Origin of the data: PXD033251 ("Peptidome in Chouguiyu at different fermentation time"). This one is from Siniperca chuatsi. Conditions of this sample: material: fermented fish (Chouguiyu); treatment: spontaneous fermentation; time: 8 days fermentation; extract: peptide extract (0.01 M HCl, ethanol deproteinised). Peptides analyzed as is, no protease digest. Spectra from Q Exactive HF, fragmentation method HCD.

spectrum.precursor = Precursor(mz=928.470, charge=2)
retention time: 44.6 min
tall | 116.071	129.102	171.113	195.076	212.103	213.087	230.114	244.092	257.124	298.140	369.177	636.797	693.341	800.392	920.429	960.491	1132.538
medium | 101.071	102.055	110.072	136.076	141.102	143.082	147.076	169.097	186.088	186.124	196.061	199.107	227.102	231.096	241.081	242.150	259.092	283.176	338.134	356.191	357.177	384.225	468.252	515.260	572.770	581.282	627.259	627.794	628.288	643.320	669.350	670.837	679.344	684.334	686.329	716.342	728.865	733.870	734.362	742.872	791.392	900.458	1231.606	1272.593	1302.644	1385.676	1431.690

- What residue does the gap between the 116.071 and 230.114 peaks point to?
  Delta = 114.043; match: asparagine (N) (residue mass 114.043).

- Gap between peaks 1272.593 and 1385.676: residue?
  Observed 113.083, residue mass 113.084, matched to leucine or isoleucine (L/I).

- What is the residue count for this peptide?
  A total of 18 residues.

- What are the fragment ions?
  - 116.071: y1
- 230.114: y2
- 199.107: b2
- 384.225: b4
- 515.260: b5
- 643.320: b6
- 900.458: b9
- 572.770: b11²⁺
- 1272.593: b12
- 636.797: b12²⁺
- 1385.676: b13
- 693.341: b13²⁺
- 742.872: b14²⁺
- 212.103: y2-H2O
- 213.087: y2-NH3
- 627.794: b12-H2O²⁺
- 628.288: b12-NH3²⁺
- 684.334: b13-H2O²⁺
- 733.870: b14-H2O²⁺
- 734.362: b14-NH3²⁺
- 171.113: a2
- 242.150: internal-VAA
- 257.124: internal-AAN
- 283.176: internal-PGK
- 356.191: internal-VAAN
- 357.177: internal-DQI
- 101.071: imm Q
- 102.055: imm E

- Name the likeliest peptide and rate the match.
  TPGKMQGSLEDQIVAANP
Reliability: 0.99
Likely interfering peptide: EEPAEAVGDWRKNIED (2+), giving b2 259.092, b6 627.259, y7 960.491, y9 1132.538, y10 1231.606, y11 1302.644, y12 1431.690